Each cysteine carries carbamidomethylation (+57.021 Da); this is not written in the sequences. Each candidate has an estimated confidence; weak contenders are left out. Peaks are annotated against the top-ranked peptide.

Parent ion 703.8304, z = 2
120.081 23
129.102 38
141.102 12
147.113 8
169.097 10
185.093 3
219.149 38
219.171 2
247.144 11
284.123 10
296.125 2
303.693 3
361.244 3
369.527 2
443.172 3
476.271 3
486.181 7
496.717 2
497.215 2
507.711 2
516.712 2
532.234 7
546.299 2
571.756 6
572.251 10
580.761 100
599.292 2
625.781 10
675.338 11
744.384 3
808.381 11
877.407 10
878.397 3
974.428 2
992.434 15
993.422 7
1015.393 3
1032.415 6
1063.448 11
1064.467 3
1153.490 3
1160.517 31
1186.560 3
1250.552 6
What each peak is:
y10++	580.761
y1-H2O+	129.102
a2+	219.149
y10+	1160.517
immonium F	120.081
y8+	992.434
int PA-CO	141.102
y5+	675.338
b2+	247.144
int PAD	284.123
y7+	877.407
y10-NH3++	572.251
int PA	169.097
y1+	147.113
y9++	532.234
int PADSD	486.181
y10-H2O++	571.756
y4+	546.299
y8++ M+1	497.215
y8-H2O+	974.428
y8++	496.717
Peptide call: FVPADSDERNEK [99%]
Share of listed intensity explained: 79%
Backbone bonds with an ion: 7 of 11
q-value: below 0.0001
Protein match: 6-phosphogluconolactonase (pgl, A0A9R0U877)
Residues: 77-88
Measured neutral mass: 1405.646 Da
Order not shown by the fragments: F1-V2, S6-D7, R9-E11

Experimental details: Sample from Amycolatopsis mediterranei S699. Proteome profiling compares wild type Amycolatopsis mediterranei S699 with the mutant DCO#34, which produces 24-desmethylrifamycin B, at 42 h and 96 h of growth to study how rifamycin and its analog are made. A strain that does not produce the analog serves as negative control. Recorded for this sample: material: cells. The digest was prepared with trypsin. Spectra were acquired on Q Exactive.